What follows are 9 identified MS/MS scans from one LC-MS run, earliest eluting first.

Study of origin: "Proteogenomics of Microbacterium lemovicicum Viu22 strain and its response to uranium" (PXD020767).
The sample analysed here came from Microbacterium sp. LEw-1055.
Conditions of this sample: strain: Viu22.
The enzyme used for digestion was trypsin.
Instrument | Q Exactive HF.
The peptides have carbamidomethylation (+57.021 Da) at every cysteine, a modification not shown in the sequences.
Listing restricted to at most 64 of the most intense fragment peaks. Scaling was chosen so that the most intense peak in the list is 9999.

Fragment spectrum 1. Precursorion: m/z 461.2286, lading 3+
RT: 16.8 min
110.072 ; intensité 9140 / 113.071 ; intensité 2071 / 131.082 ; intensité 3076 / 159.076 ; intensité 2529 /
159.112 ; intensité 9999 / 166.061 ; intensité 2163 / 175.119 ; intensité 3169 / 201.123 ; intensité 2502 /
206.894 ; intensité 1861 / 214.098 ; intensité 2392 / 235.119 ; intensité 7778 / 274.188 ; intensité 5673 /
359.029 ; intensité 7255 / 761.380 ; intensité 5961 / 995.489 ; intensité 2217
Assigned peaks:
  110.07 Imm-H
  235.12 PH internal
  761.38 y_6
  274.19 y_2
  175.12 y_1
  131.08 a_2
  159.08 b_2
  995.49 y_8
Potential peptides: {"ASVEPHEQTEVR": "probable, 90%"}
Mods: none; Molecular formula: C57H92N18O22; Matched intensity: 58%

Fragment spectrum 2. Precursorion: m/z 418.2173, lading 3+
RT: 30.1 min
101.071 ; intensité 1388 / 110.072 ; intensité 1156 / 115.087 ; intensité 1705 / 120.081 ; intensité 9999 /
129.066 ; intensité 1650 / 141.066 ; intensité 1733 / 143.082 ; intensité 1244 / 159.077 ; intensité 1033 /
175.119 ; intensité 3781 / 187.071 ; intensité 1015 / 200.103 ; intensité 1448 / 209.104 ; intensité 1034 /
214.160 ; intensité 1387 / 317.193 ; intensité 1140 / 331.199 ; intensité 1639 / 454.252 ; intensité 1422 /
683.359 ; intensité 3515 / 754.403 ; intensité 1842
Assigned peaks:
  175.12 y_1
  683.36 y_7
  754.40 y_8
  200.10 GAA internal
  454.25 y_4
  110.07 Imm-H
  317.19 y_3
  159.08 a_2
  187.07 b_2
Potential peptides: {"ADLGAAASAAHAAR": "probable, 90%"}
Mods: none; Molecular formula: C51H85N19O18; Matched intensity: 43%

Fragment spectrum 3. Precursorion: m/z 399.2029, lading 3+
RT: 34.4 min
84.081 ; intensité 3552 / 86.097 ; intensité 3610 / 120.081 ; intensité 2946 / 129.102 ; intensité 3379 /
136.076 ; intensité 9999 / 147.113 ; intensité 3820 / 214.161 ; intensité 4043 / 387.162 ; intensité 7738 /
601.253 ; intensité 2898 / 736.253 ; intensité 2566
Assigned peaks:
  136.08 Imm-Y
  387.16 b_3
  147.11 y_1
  84.08 Imm-K-17
  129.10 y_1-18
  601.25 b_5
Potential peptides: {"RDDVDYVSVK": "probable, 90%"}
Mods: none; Molecular formula: C51H82N14O19; Matched intensity: 70%

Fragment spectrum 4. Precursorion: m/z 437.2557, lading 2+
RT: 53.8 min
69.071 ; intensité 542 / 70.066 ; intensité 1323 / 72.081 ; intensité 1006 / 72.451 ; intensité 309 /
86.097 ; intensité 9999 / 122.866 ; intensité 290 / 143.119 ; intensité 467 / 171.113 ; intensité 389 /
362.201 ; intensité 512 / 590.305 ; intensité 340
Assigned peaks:
  86.10 Imm-L/I
  362.20 y_4
  143.12 a_2
  171.11 b_2
  590.31 y_6
Potential peptides: {"IGIDIGGTK": "probable, 90%"}
Mods: none; Molecular formula: C38H68N10O13; Matched intensity: 77%

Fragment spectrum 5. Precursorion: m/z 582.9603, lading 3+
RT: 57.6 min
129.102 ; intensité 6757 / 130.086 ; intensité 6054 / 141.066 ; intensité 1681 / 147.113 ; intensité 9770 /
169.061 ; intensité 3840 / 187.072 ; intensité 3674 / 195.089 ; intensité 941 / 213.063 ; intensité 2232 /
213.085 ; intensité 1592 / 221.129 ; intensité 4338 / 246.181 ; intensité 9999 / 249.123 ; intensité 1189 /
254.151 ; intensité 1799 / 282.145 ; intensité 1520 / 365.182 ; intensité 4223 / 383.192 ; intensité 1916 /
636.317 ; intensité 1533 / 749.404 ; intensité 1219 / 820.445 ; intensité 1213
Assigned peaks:
  246.18 y_2
  147.11 y_1
  129.10 y_1-18
  130.09 y_1-17
  221.13 TF-28 internal
  169.06 b_2-18
  187.07 b_2
  383.19 b_4-18
  636.32 y_6
  282.15 b_3-18
  749.40 y_7
  820.45 y_8
  249.12 TF internal
  195.09 GH internal
Potential peptides: {"EGLTFANGHALTSSDVK": "probable, 90%"}
Mods: none; Molecular formula: C75H119N21O27; Matched intensity: 82%

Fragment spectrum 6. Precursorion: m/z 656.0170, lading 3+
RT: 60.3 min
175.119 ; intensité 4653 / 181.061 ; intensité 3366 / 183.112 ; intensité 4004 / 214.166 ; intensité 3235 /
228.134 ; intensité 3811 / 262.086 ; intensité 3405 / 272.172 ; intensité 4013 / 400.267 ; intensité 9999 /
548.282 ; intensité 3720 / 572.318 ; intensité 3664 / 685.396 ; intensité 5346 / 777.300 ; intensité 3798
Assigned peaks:
  400.27 y_3
  685.40 y_6
  175.12 y_1
  272.17 y_2
  228.13 b_2
  572.32 y_5
Potential peptides: {"LNNTLNGPDSAALLGDKPR": "probable, 90%"}
Mods: none; Molecular formula: C83H140N26O29; Matched intensity: 59%

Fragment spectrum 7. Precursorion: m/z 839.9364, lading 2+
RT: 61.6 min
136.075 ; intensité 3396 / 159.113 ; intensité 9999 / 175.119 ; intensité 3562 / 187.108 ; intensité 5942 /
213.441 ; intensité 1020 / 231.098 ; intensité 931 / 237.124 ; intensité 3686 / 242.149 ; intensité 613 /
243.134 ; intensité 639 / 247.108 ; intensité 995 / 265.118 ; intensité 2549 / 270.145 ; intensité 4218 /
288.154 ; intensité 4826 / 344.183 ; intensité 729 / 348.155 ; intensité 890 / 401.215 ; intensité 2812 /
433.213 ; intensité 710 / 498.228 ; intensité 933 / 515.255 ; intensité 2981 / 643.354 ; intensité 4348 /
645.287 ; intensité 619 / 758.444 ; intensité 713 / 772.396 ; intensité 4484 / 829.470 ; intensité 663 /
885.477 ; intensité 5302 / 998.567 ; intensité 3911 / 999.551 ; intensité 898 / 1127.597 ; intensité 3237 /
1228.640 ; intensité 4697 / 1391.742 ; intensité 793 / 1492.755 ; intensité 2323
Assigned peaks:
  159.11 a_2
  187.11 b_2
  885.48 y_7
  288.15 b_3
  1228.64 y_10
  772.40 y_6
  643.35 y_5
  270.15 b_3-18
  998.57 y_8
  237.12 TY-28 internal
  175.12 y_1
  136.08 Imm-Y
  1127.60 y_9
  515.26 y_4
  401.22 y_3
  265.12 TY internal
  1492.76 y_12
  247.11 TY-18 internal
  498.23 y_4-17
  231.10 TE internal
  344.18 TEL internal
  433.21 b_4-18
  243.13 EL internal
Potential peptides: {"SVTYTELLEKNPER": "confident, 99%"}
Mods: none; Molecular formula: C73H119N19O26; Matched intensity: 93%

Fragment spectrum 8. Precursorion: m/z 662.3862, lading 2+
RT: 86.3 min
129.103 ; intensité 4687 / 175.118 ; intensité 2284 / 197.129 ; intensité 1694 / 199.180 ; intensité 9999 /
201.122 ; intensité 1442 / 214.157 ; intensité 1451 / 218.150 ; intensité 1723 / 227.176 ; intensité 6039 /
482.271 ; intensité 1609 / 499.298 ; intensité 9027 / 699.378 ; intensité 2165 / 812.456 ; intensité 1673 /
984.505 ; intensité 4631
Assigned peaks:
  199.18 a_2
  499.30 y_4
  227.18 b_2
  984.51 y_9
  175.12 y_1
  699.38 y_6
  812.46 y_7
  482.27 y_4-17
Potential peptides: {"LLLGDLAEPQVR": "confident, 99%"}
Mods: none; Molecular formula: C59H102N16O18; Matched intensity: 77%

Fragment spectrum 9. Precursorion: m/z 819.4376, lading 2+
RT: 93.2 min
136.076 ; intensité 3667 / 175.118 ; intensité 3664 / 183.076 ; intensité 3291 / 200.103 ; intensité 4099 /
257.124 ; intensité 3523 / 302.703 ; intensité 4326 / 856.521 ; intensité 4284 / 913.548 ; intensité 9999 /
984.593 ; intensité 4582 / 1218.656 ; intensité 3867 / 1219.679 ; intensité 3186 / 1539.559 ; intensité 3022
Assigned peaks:
  913.55 y_9
  984.59 y_10
  856.52 y_8
  200.10 b_2
  136.08 Imm-Y
  175.12 y_1
  257.12 b_3
  183.08 b_2-17
Potential peptides: {"AQGYSFAGPVSIALTR": "probable, 90%"}
Mods: none; Molecular formula: C74H116N20O22; Matched intensity: 72%